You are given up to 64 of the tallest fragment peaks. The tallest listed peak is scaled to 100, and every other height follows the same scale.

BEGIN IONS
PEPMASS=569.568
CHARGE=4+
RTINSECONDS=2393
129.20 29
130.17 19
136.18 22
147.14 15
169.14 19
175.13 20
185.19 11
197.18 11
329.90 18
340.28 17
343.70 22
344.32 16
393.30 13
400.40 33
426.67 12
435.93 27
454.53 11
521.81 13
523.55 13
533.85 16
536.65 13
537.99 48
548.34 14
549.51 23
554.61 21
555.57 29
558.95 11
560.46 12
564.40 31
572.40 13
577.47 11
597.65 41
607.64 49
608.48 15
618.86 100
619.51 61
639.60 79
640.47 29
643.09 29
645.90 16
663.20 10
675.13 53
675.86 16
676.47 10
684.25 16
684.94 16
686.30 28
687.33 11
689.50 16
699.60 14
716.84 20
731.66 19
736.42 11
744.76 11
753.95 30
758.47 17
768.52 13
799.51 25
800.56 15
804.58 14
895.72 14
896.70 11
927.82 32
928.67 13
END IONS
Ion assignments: y1 +R 175.13; y9(2+) 555.57; y11(2+) +PA 639.60; y12(2+) +A 675.13; y13(2+) +I 731.66; y17(2+) 927.82; y17(3+) 618.86; b2 +AG 129.20; b12(2+) 548.34; y6-17 768.52; b7-18 572.40
Sequence: AGPPVPASHIAPAPVQPPM(ox)IRR
Certainty: 99%
Calculated mass: 2274.2419 Da; Bonds covered: 8 of 21; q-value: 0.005; From protein: AT-rich interactive domain-containing protein 1A (ARID1A, O14497); Precursor neutral mass: 2274.243 Da; Order not fixed by the main ion series: A1-G2, P3-V5, P6-H9, P14-R21

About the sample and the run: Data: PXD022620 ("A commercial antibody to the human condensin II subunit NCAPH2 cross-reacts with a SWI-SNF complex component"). The specimen is from Homo sapiens. Sample details: extract: on-bead tryptic digest of immunoprecipitate; method: Orbitrap Fusion. The sample was digested using trypsin. Precursors were fragmented using HCD. Low-resolution MS/MS; allow 0.5 m/z on fragment masses.